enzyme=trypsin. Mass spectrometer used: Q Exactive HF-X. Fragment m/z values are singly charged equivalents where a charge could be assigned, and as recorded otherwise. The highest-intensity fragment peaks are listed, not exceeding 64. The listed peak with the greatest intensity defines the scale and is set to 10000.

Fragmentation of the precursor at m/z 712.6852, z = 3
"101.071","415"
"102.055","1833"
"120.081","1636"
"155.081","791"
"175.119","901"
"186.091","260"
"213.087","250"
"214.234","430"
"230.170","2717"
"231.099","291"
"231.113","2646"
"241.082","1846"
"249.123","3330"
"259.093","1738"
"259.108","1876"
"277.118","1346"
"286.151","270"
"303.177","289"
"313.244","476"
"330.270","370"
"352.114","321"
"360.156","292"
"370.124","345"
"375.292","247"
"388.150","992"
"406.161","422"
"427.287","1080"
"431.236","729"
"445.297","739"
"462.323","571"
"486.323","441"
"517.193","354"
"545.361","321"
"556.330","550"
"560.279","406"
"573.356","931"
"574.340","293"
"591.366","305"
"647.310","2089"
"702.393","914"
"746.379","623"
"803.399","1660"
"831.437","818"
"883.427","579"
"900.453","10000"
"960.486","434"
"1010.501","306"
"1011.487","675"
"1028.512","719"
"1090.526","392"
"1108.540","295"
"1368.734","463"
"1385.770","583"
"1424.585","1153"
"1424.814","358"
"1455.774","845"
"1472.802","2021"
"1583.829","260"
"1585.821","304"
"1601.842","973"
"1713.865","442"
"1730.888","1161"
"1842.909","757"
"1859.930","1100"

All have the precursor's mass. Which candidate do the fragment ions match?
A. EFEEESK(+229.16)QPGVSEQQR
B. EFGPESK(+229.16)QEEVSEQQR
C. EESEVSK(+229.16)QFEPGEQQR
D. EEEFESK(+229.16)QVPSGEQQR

Pick A, EFEEESK(+229.16)QPGVSEQQR. Matched b and y ions by option: 17 for A, 8 for B, 6 for C and 11 for D.

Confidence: near certain, 99%
Peaks accounted for: 900.453 is y8+, 249.123 is a2+, 230.170 is cleaved tag, 647.310 is y5+, 1472.802 is y11+, 259.108 is b2-H2O+, 241.082 is internal EE-H2O, 102.055 is a1+, 259.093 is internal EE, 803.399 is y7+, 120.081 is immonium F, 277.118 is b2+, 1730.888 is y13+, 1859.930 is y14+, 427.287 is internal SK(+229.16)-H2O, 388.150 is b3-H2O+, 1601.842 is y12+, 573.356 is internal SK(+229.16)Q, 702.393 is internal ESK(+229.16)Q, 175.119 is y1+, 1455.774 is y11-NH3+, 155.081 is internal PG, 1842.909 is y14-NH3+, 445.297 is internal SK(+229.16), 431.236 is y3+, 1028.512 is y9+, 1011.487 is y9-NH3+, 746.379 is y6+, 1385.770 is y10+, 883.427 is y8-NH3+, 556.330 is internal ESK(+229.16)-H2O, 1368.734 is y10-NH3+, 1713.865 is y13-NH3+, 486.323 is internal K(+229.16)Q, 406.161 is b3+, 101.071 is immonium Q, 560.279 is y4+, 1090.526 is b7-H2O+, 517.193 is b4-H2O+, 1010.501 is y9-H2O+, 1108.540 is b7+, 574.340 is internal ESK(+229.16), 231.099 is internal EE-CO, 303.177 is y2+, 286.151 is y2-NH3+, 1583.829 is y12-H2O+